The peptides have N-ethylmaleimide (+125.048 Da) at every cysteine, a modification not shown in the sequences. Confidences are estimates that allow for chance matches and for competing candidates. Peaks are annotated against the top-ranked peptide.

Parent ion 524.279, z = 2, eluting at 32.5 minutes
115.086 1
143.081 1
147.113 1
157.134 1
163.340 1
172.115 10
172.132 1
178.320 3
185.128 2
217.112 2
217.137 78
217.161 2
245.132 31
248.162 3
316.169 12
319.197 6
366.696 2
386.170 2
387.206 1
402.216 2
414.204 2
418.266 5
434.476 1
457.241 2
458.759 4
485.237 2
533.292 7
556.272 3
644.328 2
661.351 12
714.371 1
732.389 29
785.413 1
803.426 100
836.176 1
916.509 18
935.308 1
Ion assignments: 147.113 y1 +K | 248.162 y2 +T | 319.197 y3 +A | 418.266 y4 +V | 533.292 y5 +D | 661.351 y6 +Q | 732.389 y7 +A | 366.696 y7++ | 803.426 y8 +A | 402.216 y8++ | 916.509 y9 +L | 458.759 y9++ | 245.132 b2 +ML | 316.169 b3 +A | 387.206 b4 +A | 644.328 y6-NH3 | 714.371 y7-H2O | 785.413 y8-H2O | 217.137 a2 | 115.086 internal AA-CO | 143.081 internal AA | 157.134 internal LA-CO | 185.128 internal LA | 386.170 internal AAQD
Candidate: MLAAQDVATK
Confidence: 99%
Monoisotopic mass: 1046.5430 Da; Matched intensity: 91%; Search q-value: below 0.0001; Termini: one end was not made by the enzyme; Residues the ladder does not order: none

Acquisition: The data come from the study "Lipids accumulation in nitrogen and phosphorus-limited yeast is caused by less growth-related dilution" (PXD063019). Organisms in this study: Yarrowia lipolytica and Rhodotorula toruloides. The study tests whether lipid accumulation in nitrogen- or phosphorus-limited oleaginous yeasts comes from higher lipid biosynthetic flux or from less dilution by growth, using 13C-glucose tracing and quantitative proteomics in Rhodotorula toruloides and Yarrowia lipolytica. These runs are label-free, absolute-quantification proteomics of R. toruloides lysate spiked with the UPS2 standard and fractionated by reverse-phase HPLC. Recorded for this sample: strain: IFO0880; material: cells; method: label-free data-dependent acquisition, Orbitrap Fusion Lumos. Digestion protease: trypsin. The data were collected using HCD fragmentation.